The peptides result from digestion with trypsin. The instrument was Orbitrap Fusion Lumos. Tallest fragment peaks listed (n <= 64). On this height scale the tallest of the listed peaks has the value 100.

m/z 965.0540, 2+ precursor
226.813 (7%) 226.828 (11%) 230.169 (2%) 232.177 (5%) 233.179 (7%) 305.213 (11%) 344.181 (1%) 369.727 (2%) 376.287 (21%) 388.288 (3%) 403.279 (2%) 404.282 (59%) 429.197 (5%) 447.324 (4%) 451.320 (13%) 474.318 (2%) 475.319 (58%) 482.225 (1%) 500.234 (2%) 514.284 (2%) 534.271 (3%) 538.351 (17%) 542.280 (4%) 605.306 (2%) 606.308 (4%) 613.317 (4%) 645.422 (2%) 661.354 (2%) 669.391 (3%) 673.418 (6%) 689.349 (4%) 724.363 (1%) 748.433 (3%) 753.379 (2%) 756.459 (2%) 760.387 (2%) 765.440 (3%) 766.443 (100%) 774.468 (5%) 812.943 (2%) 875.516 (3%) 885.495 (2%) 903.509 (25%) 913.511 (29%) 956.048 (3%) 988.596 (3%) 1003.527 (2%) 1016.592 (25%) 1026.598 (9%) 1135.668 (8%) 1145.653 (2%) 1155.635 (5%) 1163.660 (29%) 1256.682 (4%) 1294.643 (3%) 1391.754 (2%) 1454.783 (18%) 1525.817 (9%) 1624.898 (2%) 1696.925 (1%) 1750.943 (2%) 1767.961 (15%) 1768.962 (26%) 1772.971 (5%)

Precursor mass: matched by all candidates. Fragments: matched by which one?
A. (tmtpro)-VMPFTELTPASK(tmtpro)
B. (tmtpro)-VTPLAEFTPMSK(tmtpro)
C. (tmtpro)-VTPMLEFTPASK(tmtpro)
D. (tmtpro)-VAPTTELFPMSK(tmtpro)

Option D: (tmtpro)-VAPTTELFPMSK(tmtpro).

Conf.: firm
Peak labels: 766.443 is y4+ | 404.282 is b1+ | 475.319 is b2+ | 1163.660 is b8+ | 913.511 is y5+ | 1016.592 is b7+ | 903.509 is b6+ | 376.287 is a1+ | 1454.783 is y10+ | 538.351 is y2+ | 451.320 is y1+ | 305.213 is whole tag | 1026.598 is y6+ | 1525.817 is y11+ | 1135.668 is a8+ | 673.418 is b4+ | 774.468 is b5+ | 429.197 is internal-PTTE | 1155.635 is y7+ | 447.324 is a2+ | 1256.682 is y8+ | 542.280 is internal-PTTEL | 689.349 is internal-PTTELF | 875.516 is a6+ | 988.596 is a7+ | 669.391 is y3+ | 748.433 is y4-H2O+ | 956.048 is precursor-H2O++ | 1391.754 is b10+ | 885.495 is b6-H2O+ | 645.422 is a4+ | 1145.653 is b8-H2O+ | 756.459 is b5-H2O+ | 344.181 is internal-TEL